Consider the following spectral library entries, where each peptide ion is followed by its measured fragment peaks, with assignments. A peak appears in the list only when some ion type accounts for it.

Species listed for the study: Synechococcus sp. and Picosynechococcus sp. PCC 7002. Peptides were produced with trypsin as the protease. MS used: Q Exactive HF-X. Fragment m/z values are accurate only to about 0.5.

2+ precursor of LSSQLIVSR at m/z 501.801
pico 173.15 intens. 2 "a2"
pico 175.23 intens. 2 "y1"
pico 201.14 intens. 6 "b2"
pico 262.27 intens. 18 "y2"
pico 361.38 intens. 26 "y3"
pico 392.91 intens. 100 "y7-H2O++"
pico 398.36 intens. 3 "b4-H2O"
pico 401.91 intens. 12 "y7++"
pico 416.30 intens. 5 "b4"
pico 474.37 intens. 42 "y4"
pico 475.43 intens. 9 "y4 13C"
pico 492.95 intens. 46 "precursor-H2O++"
pico 587.45 intens. 20 "y5"
pico 588.42 intens. 2 "y5 13C"
pico 624.38 intens. 4 "b6-H2O"
pico 642.38 intens. 14 "b6"
pico 643.54 intens. 3 "b6 13C"
pico 715.53 intens. 8 "y6"
pico 723.50 intens. 2 "b7-H2O"
pico 741.51 intens. 7 "b7"
pico 802.49 intens. 27 "y7"
pico 803.57 intens. 3 "y7 13C"
pico 889.53 intens. 7 "y8"
P(correct): 0.99

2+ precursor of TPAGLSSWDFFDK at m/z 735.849
pico 262.25 intens. 5 "y2"
pico 327.26 intens. 7 "b4"
pico 409.43 intens. 11 "y3"
pico 412.38 intens. 12 "a5"
pico 422.30 intens. 38 "b5-H2O"
pico 440.31 intens. 17 "b5"
pico 509.40 intens. 7 "b6-H2O"
pico 527.31 intens. 7 "b6"
pico 556.22 intens. 42 "y4"
pico 557.28 intens. 6 "y4 13C"
pico 671.29 intens. 22 "y5"
pico 685.57 intens. 79 "y12++"
pico 727.08 intens. 71 "precursor-H2O++"
pico 857.44 intens. 32 "y6"
pico 858.43 intens. 10 "y6 13C"
pico 915.50 intens. 22 "b9"
pico 916.38 intens. 6 "b9 13C"
pico 944.44 intens. 49 "y7"
pico 945.55 intens. 19 "y7 13C"
pico 1013.49 intens. 6 "y8-H2O"
pico 1031.49 intens. 100 "y8"
pico 1032.46 intens. 43 "y8 13C"
pico 1044.51 intens. 5 "b10-H2O"
pico 1062.52 intens. 7 "b10"
pico 1144.48 intens. 20 "y9"
pico 1145.54 intens. 10 "y9 13C"
pico 1201.54 intens. 36 "y10"
pico 1202.66 intens. 17 "y10 13C"
pico 1209.56 intens. 6 "b11"
pico 1210.58 intens. 5 "b11 13C"
pico 1272.72 intens. 29 "y11"
pico 1273.59 intens. 10 "y11 13C"
pico 1324.57 intens. 12 "b12"
pico 1325.65 intens. 8 "b12 13C"
P(correct): 0.99

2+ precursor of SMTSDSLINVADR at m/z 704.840
pico 290.24 intens. 9 "y2"
pico 320.23 intens. 2 "b3"
pico 361.32 intens. 15 "y3"
pico 362.35 intens. 2 "y3 13C"
pico 460.39 intens. 8 "y4"
pico 461.48 intens. 2 "y4 13C"
pico 504.30 intens. 3 "b5-H2O"
pico 522.17 intens. 5 "b5"
pico 523.28 intens. 1 "b5 13C"
pico 574.42 intens. 53 "y5"
pico 575.38 intens. 11 "y5 13C"
pico 587.03 intens. 9 "y11-H2O++"
pico 595.79 intens. 15 "y11++"
pico 609.29 intens. 3 "b6"
pico 687.49 intens. 53 "y6"
pico 688.51 intens. 12 "y6 13C"
pico 696.01 intens. 100 "precursor-H2O++"
pico 722.32 intens. 7 "b7"
pico 800.53 intens. 12 "y7"
pico 801.57 intens. 4 "y7 13C"
pico 817.35 intens. 14 "b8-H2O"
pico 818.48 intens. 5 "b8-H2O 13C"
pico 835.48 intens. 12 "b8"
pico 836.42 intens. 5 "b8 13C"
pico 887.51 intens. 15 "y8"
pico 888.61 intens. 6 "y8 13C"
pico 949.41 intens. 3 "b9"
pico 950.35 intens. 2 "b9 13C"
pico 1002.53 intens. 7 "y9"
pico 1003.56 intens. 4 "y9 13C"
pico 1030.48 intens. 4 "b10-H2O"
pico 1048.48 intens. 10 "b10"
pico 1049.48 intens. 5 "b10 13C"
pico 1089.62 intens. 9 "y10"
pico 1090.58 intens. 5 "y10 13C"
pico 1101.57 intens. 3 "b11-H2O"
pico 1119.51 intens. 10 "b11"
pico 1120.53 intens. 3 "b11 13C"
pico 1190.65 intens. 9 "y11"
pico 1191.58 intens. 4 "y11 13C"
P(correct): 0.99